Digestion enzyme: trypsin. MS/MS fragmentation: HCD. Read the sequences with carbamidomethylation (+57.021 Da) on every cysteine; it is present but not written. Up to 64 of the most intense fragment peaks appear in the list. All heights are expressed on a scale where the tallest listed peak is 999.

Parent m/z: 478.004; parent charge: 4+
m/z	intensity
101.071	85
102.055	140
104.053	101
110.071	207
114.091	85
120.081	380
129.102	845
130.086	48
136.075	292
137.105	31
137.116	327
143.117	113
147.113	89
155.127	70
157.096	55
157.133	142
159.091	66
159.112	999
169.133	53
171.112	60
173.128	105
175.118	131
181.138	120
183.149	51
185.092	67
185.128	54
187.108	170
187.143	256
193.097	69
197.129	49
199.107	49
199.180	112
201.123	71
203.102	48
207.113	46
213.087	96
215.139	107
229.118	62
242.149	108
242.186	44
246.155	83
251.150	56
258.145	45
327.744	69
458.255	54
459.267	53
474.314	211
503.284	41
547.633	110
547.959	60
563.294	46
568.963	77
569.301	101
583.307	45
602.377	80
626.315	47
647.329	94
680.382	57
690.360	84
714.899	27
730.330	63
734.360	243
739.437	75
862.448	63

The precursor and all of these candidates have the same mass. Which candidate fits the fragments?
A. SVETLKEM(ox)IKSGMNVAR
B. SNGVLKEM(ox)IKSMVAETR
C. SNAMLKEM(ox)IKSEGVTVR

Answer: A
Looking at matched b and y ions, we get 9 for A, 1 for B and 1 for C.

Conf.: very high
Fragment annotation: 102.055 imm(E), 104.053 imm(M), 159.112 a_2, 175.118 y_1, 187.108 b_2, 246.155 y_2, 459.267 y_4, 626.315 y_11²⁺, 647.329 y_6, 690.360 y_12²⁺, 734.360 y_7, 862.448 y_8